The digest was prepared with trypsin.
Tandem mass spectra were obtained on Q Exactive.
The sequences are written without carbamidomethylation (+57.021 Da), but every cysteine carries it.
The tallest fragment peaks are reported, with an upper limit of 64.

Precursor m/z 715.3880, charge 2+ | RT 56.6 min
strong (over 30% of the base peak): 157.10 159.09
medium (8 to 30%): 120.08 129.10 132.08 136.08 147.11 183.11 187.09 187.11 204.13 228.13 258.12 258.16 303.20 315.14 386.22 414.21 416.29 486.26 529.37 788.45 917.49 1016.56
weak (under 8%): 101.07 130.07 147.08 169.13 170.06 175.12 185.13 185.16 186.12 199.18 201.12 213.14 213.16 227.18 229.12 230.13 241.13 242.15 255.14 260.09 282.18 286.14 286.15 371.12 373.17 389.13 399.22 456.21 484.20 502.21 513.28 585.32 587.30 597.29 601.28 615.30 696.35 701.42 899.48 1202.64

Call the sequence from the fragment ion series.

The precursor m/z of 715.3880 at charge 2+ translates to a neutral mass of 1428.761 Da.

y ladder, starting at 19.018 for water plus a proton, read from the C-terminus:
y1 147.11: +128.09 = K
y2 204.13: +57.02 = G
y3 303.20: +99.07 = V
y4 416.29: +113.09 = L/I
y5 529.37: +113.08 = L/I
y7 701.42: +172.05 = tentatively D + G, order unknown
y8 788.45: +87.03 = S
y9 917.49: +129.04 = E
y10 1016.56: +99.07 = V
y11 1202.64: +186.08 = W
Step from the last y ion to MH+: 227.13 = tentatively A + R, or L/I + N, or Q + V, order unknown

b ladder as read from the N-terminus, with a proton (1.007) as the base:
b(n) 157.10: +156.09 = tentatively R, or G + V, order unknown
b(n) 228.13: +71.03 = A
b(n) 414.21: +186.08 = W
b(n) 513.28: +99.07 = V

What the steps support is <gap 156.09>AWVES<gap 172.05>LLVGK; they leave the rest open. Read L as L or I.

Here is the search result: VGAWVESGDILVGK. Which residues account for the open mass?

VG weighs 156.090, for the gap of 156.09.
GD weighs 172.048, for the gap of 172.05.
Peptide mass: 1428.761 Da (calculated).

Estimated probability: 0.99
What each peak is: {"y1": 147.11, "y2": 204.13, "y3": 303.20, "y4": 416.29, "y5": 529.37, "y7": 701.42, "y8": 788.45, "y9": 917.49, "y10": 1016.56, "y11": 1202.64, "b2": 157.10, "b3": 228.13, "b4": 414.21, "b5": 513.28, "y2-H2O": 186.12, "y2-NH3": 187.11, "y8-NH3 2+": 386.22, "y9-H2O": 899.48, "a2": 129.10, "internal LV-CO": 185.16, "internal IL-CO": 199.18, "internal VE-CO": 201.12, "internal LV": 213.16, "internal IL": 227.18, "internal VE": 229.12, "internal AW-CO": 230.13, "internal AW": 258.12, "internal WV-CO": 258.16, "internal SGD": 260.09, "internal GDI": 286.14, "internal WV": 286.15, "internal GAW": 315.14, "internal VESG": 373.17, "internal ESGD": 389.13, "internal GDIL": 399.22, "immonium W": 159.09}